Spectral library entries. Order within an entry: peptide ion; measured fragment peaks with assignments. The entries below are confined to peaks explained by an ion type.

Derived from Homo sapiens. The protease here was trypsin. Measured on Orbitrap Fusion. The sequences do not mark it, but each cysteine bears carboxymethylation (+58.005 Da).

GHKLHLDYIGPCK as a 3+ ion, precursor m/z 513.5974
- 130.085 (20) <y1-NH3+>
- 136.075 (20) <immonium Y>
- 147.112 (33) <y1+>
- 167.092 (23) <a2+>
- 195.086 (74) <b2+>
- 251.149 (17) <internal LH>
- 287.165 (25) <b5++>
- 308.126 (11) <y2+>
- 316.096 (11) <internal GPC>
- 343.708 (30) <b6++>
- 379.243 (10) <internal HKL>
- 392.218 (10) <b7-H2O++>
- 401.221 (36) <b7++>
- 405.179 (30) <y3+>
- 462.201 (100) <y4+>
- 482.753 (36) <b8++>
- 494.590 (23) <y12+++>
- 539.294 (15) <b9++>
- 545.329 (11) <a5+>
- 552.262 (29) <y9++>
- 567.805 (25) <b10++>
- 573.324 (14) <b5+>
- 575.282 (38) <y5+>
- 608.804 (15) <y10++>
- 672.852 (69) <y11++>
- 738.347 (49) <y6+>
- 853.373 (61) <y7+>
- 964.496 (13) <b8+>
- 966.458 (29) <y8+>
- 1077.574 (12) <b9+>
- 1103.518 (9) <y9+>
- 1134.602 (11) <b10+>
Assignment confidence: high, 99%

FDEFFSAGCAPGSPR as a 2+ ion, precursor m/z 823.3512
- 235.106 (8) <a2+>
- 245.076 (6) <internal DE>
- 249.122 (3) <internal EF-CO>
- 255.144 (2) <y2-NH3+>
- 263.101 (27) <b2+>
- 267.148 (4) <internal FF-CO>
- 272.170 (10) <y2+>
- 277.117 (6) <internal EF>
- 295.142 (4) <internal FF>
- 359.204 (2) <y3+>
- 364.151 (3) <a3+>
- 374.134 (4) <b3-H2O+>
- 382.176 (1) <internal FFS>
- 392.143 (43) <b3+>
- 406.172 (3) <internal EFF-H2O>
- 416.223 (3) <y4+>
- 424.186 (1) <internal EFF>
- 496.251 (4) <y5-NH3+>
- 511.218 (9) <a4+>
- 513.276 (41) <y5+>
- 521.203 (2) <b4-H2O+>
- 539.211 (16) <b4+>
- 584.313 (17) <y6+>
- 658.287 (5) <a5+>
- 686.280 (3) <b5+>
- 745.326 (14) <y7+>
- 755.295 (2) <b6-H2O+>
- 773.310 (1) <b6+>
- 802.347 (69) <y8+>
- 826.344 (2) <b7-H2O+>
- 844.353 (1) <b7+>
- 873.384 (42) <y9+>
- 942.402 (4) <y10-H2O+>
- 960.416 (100) <y10+>
- 1062.381 (1) <b9+>
- 1089.464 (2) <y11-H2O+>
- 1107.484 (59) <y11+>
- 1133.414 (1) <b10+>
- 1254.552 (16) <y12+>
- 1383.595 (4) <y13+>
- 1498.628 (2) <y14+>
Assignment confidence: high, 99%